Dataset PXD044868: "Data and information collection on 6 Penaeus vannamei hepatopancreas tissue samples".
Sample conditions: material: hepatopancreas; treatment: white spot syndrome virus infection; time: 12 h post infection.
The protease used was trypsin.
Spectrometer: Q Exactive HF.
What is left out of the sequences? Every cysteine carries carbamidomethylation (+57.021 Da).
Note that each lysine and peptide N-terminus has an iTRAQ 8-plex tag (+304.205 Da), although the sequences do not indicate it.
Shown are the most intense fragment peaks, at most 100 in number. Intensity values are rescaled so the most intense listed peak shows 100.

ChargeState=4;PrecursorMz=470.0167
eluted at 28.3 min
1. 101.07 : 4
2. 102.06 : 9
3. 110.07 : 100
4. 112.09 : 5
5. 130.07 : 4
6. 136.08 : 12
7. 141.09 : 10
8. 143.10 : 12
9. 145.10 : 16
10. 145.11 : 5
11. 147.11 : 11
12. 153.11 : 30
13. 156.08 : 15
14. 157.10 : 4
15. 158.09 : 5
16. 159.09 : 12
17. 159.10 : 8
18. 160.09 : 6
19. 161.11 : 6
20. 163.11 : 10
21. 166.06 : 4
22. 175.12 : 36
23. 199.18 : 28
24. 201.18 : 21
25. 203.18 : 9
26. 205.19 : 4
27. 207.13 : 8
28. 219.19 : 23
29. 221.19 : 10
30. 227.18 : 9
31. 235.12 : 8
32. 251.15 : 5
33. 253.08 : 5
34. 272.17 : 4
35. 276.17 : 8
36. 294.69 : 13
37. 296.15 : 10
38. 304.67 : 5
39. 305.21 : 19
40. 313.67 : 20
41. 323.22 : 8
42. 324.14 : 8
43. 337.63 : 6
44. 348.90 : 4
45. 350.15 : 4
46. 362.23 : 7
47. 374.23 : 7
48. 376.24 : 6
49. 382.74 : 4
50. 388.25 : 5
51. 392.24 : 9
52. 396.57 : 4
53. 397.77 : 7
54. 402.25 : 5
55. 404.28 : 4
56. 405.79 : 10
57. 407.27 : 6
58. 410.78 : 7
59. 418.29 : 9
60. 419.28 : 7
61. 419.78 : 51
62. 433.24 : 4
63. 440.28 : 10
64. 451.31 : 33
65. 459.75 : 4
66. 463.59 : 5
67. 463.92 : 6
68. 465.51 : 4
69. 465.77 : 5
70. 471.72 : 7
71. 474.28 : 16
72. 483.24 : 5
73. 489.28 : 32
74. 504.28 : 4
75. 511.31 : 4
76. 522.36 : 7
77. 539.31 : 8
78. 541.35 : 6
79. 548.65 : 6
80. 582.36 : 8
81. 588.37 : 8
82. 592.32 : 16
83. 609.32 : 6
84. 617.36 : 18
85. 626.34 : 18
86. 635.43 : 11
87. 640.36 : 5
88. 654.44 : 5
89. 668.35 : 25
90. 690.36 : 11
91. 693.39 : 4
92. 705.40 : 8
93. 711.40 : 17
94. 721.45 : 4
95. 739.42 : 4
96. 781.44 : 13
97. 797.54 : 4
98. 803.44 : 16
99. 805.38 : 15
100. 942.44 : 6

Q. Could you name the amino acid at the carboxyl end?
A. R, that is, arginine.

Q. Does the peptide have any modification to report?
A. Modifications to report: none.

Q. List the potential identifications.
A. TKPHDTDWLR
Confidence: very strong, 99%

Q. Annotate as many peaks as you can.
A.
- y1, 175.12
- y3, 474.28
- y5, 690.36
- y6, 805.38
- y7, 942.44
- y7++, 471.72
- b2++, 419.78
- b5+++, 396.57
- y1-NH3, 158.09
- b2-H2O++, 410.78
- b7-H2O++, 693.39
- p-H2O++++, 465.51
- p-NH3++++, 465.77
- internal-PHD, 350.15
- H immonium, 110.07
- R-NH3 immonium, 112.09
- W immonium, 159.09

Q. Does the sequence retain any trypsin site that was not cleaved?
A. No site was missed.

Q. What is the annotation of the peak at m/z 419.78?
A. m/z 419.78 represents b2++, namely the first 2 residues (TK), charge 2+.

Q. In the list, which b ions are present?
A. b2 and b5.

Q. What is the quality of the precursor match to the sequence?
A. The theoretical m/z is 470.0177, which gives an error of -2.1 ppm.